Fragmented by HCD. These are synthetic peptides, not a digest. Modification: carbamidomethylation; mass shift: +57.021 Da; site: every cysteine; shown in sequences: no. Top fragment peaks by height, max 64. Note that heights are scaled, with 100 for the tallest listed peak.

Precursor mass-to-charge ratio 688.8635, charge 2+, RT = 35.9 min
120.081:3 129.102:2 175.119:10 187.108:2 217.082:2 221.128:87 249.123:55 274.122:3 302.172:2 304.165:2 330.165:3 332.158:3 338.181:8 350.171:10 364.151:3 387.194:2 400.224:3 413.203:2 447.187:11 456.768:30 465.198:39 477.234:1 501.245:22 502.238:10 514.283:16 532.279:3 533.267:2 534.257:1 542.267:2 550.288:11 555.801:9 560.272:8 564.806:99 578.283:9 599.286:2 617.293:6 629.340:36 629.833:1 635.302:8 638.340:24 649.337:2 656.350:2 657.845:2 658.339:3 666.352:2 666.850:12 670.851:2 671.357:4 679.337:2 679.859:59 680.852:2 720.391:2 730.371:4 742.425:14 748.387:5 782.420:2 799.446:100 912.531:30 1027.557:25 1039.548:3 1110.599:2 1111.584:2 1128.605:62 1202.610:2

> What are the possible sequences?
TFTDIGIKYYR (prob. 99%)

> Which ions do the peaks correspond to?
- 799.446: y_6
- 564.806: y_9^2+
- 221.128: a_2
- 1128.605: y_9
- 679.859: prec-18^2+
- 249.123: b_2
- 465.198: b_4
- 629.340: y_4
- 456.768: y_7^2+
- 912.531: y_7
- 1027.557: y_8
- 638.340: y_10^2+
- 501.245: y_3
- 514.283: y_8^2+
- 742.425: y_5
- 550.288: a_5
- 447.187: b_4-18
- 350.171: b_3
- 175.119: y_1
- 555.801: y_9-18^2+
- 578.283: b_5
- 338.181: y_2
- 635.302: b_6
- 560.272: b_5-18
- 617.293: b_6-18
- 748.387: b_7
- 730.371: b_7-18
- 400.224: y_6^2+
- 364.151: int FTD
- 330.165: int TDI
- 120.081: Imm-F
- 1039.548: b_9
- 332.158: b_3-18
- 1202.610: b_10
- 217.082: int TD
- 1110.599: y_9-18
- 1111.584: y_9-17
- 782.420: y_6-17
- 720.391: a_7
- 629.833: y_10-17^2+
- 477.234: int FTDI

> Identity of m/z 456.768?
The peak at m/z 456.768 belongs to y_7^2+, i.e. the last 7 residues (IGIKYYR), charge 2+.

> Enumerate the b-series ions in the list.
b2, b3, b4, b5, b6, b7, b9 and b10.

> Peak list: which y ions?
y1, y2, y3, y4, y5, y6, y7, y8, y9 and y10.

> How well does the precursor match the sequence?
The calculated m/z is 688.8641, so the error is -0.8 ppm.